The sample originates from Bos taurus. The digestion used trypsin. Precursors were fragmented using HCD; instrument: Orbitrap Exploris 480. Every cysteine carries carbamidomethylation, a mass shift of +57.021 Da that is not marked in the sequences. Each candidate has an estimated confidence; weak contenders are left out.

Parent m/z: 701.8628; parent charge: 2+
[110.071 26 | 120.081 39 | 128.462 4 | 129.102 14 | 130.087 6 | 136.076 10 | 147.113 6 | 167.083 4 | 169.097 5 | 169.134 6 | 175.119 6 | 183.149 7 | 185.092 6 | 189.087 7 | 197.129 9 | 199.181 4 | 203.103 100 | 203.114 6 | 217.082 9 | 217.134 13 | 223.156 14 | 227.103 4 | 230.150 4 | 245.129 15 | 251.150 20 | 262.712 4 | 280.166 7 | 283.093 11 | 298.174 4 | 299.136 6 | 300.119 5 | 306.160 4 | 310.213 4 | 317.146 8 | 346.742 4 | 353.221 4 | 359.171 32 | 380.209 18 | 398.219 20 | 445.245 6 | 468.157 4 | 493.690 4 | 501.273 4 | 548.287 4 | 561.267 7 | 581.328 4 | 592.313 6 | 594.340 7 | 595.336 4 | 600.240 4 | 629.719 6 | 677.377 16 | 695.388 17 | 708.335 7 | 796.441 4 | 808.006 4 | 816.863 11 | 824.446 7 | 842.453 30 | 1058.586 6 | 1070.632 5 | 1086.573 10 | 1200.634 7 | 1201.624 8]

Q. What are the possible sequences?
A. HIFPVTFPFNPS
ID confidence: 0.99

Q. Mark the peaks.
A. 203.103 = y(2); 317.146 = y(3); 561.267 = y(5); 708.335 = y(6); 251.150 = b(2); 398.219 = b(3); 594.340 = b(5); 695.388 = b(6); 842.453 = b(7); 1086.573 = b(9); 185.092 = y(2)-H2O; 299.136 = y(3)-H2O; 300.119 = y(3)-NH3; 380.209 = b(3)-H2O; 677.377 = b(6)-H2O; 824.446 = b(7)-H2O; 223.156 = a(2); 1058.586 = a(9); 169.134 = internal PV-CO; 197.129 = internal PV; 217.134 = internal FP-CO; 245.129 = internal FP; 280.166 = internal PVT-H2O; 298.174 = internal PVT; 359.171 = internal PFN; 445.245 = internal FPVT; 110.071 = immonium H; 120.081 = immonium F

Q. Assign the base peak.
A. Assignment for m/z 203.103: y(2), i.e. the last 2 residues (PS), charge 1+.